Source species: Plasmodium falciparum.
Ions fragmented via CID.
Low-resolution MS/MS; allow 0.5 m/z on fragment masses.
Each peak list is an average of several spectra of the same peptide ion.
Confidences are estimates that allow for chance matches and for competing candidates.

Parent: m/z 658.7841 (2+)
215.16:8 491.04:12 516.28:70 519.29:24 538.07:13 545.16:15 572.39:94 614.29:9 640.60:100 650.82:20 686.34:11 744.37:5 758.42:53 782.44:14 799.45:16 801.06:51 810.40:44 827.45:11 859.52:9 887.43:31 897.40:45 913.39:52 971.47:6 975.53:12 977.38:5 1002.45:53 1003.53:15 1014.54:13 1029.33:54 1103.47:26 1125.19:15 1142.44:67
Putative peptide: (ac)-METSM(ox)YNNLR
Chance of being right: 0.85
Close rivals: (ac)-M(ox)ETSMYNNLR [0.10]
Too few site-determining ions to place the modification firmly.
PTMs: acetylation on the N-terminus and oxidation on M5; Elemental formula: C53H85N15O20S2; Matched intensity: 37%; Backbone bonds with an ion: 7 of 9; Stretches of unproven order: M5-Y6
Annotation (top candidate): 491.04 [b4], 516.28 [y4], 572.39 [y9++], 913.39 [y7], 1014.54 [y8], 1029.33 [b8], 1142.44 [b9]